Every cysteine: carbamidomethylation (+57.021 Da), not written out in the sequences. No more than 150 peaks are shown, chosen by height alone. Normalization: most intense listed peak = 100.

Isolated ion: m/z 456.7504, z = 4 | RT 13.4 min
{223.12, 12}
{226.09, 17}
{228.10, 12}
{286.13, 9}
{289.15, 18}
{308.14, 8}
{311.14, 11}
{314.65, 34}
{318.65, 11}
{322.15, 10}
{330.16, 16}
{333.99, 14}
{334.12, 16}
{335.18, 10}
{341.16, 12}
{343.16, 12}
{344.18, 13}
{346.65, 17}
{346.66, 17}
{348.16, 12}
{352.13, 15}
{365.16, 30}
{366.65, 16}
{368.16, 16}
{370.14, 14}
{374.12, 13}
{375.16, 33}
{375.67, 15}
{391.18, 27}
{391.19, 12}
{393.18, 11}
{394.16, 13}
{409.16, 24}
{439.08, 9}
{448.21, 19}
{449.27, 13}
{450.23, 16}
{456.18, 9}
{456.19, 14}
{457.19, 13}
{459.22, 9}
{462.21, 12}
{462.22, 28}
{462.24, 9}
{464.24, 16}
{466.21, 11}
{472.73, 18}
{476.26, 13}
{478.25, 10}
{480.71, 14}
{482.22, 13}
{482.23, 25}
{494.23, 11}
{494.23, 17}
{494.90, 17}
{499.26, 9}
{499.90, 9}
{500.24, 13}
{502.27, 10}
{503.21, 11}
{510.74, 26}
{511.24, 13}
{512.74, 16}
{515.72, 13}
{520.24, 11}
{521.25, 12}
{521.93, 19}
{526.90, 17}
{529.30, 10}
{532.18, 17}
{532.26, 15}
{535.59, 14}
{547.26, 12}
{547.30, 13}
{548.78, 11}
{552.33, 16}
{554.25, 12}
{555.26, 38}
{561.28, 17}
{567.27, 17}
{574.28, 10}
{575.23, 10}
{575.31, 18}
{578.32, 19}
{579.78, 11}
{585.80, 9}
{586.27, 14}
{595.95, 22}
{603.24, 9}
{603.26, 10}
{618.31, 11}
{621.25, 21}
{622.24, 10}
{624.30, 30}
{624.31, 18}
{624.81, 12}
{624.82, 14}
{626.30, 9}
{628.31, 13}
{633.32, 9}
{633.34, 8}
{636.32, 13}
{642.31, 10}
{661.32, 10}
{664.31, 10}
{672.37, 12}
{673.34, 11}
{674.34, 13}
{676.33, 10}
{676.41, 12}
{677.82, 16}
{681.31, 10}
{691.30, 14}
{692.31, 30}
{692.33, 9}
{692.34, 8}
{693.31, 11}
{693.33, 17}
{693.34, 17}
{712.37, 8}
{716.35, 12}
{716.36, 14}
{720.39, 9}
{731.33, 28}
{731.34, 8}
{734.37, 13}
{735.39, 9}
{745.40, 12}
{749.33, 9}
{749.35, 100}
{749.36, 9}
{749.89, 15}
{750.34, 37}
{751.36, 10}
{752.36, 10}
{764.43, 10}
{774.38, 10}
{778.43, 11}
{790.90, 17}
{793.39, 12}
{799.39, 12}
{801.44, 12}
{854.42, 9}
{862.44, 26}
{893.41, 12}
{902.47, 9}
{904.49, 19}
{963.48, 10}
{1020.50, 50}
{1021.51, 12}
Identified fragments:
749.35,y7
1020.50,y10
555.26,y5
375.16,y7 2+
692.31,y6
624.30,y12 2+
862.44,y8
510.74,y10 2+
567.27,y11 2+ or b11 2+
464.24,b4
691.30,b6
674.34,y6-H2O or b6-NH3
482.22,y9 2+ or b9 2+
341.16,y3
1021.51,y10 isotope
963.48,y9
Likeliest peptide: TKPHINIGTIGHVDHGK, 0.99
Formula: C80H130N26O23
Calculated monoisotopic mass: 1822.9802 Da
Mass error: -4.2 ppm
Share of listed intensity explained: 19%
Bonds covered: 10 of 16
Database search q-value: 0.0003
Protein match: Elongation factor Tu, chloroplastic (tufA, P02991)
Location: 9-25
Precursor neutral mass: 1822.972 Da
Order taken from the database: T1-H4, V13-D14, H15-K17

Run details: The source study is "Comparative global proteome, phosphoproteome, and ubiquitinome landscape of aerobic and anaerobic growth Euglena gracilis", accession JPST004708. Source organism: Euglena gracilis. Experimental condition: strain: NIES-48; material: cells; treatment: aerobic; medium: nitrogen-free modified Cramer-Myers medium pH 3.5; extract: K-epsilon-GG ubiquitin remnant peptide enrichment; method: timsTOF HT, 60 min gradient, DDA. The peptides result from digestion with trypsin. Expect fragment mass errors of up to 0.5 m/z.